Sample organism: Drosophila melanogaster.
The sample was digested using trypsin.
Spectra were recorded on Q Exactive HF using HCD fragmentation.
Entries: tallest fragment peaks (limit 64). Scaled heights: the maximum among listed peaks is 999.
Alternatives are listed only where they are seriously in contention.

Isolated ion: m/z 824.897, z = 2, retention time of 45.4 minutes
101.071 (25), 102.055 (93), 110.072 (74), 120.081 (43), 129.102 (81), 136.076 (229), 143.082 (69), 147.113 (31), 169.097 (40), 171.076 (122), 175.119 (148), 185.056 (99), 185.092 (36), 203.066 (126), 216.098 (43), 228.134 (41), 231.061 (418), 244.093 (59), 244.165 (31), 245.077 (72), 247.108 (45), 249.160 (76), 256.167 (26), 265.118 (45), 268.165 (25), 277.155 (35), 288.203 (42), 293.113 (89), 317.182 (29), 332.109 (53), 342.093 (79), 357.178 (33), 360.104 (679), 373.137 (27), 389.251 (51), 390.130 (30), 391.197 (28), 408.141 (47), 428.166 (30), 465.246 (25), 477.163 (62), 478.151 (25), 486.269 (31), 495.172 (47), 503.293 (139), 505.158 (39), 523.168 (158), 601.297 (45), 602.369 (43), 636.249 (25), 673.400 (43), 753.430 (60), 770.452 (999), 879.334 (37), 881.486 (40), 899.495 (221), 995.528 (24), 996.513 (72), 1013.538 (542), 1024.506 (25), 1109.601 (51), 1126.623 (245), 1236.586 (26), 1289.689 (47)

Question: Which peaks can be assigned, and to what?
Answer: imm(E) (102.055); imm(Y) (136.076); PA internal (169.097); y(1) (175.119); a(2) (203.066); NT internal (216.098); LN internal (228.134); b(2) (231.061); NE internal (244.093); DE internal (245.077); YL-CO internal (249.160); EY-CO internal (265.118); PAV internal (268.165); YL internal (277.155); y(2) (288.203); EY internal (293.113); a(3) (332.109); b(3)-H2O (342.093); LNE internal (357.178); b(3) (360.104); y(3) (389.251); DEY-H2O internal (390.130); YLN internal (391.197); DEY internal (408.141); y(4)-NH3 (486.269); a(4) (495.172); y(4) (503.293); b(4)-H2O (505.158); b(4) (523.168); b(5) (636.249); y(6) (673.400); y(7)-NH3 (753.430); y(7) (770.452); b(7) (879.334); y(8)-H2O (881.486); y(8) (899.495); y(9)-H2O (995.528); y(9)-NH3 (996.513); y(9) (1013.538); y(10)-NH3 (1109.601); y(10) (1126.623); y(11) (1289.689)

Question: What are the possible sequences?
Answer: DDEYLNEPAVNTIR (0.99)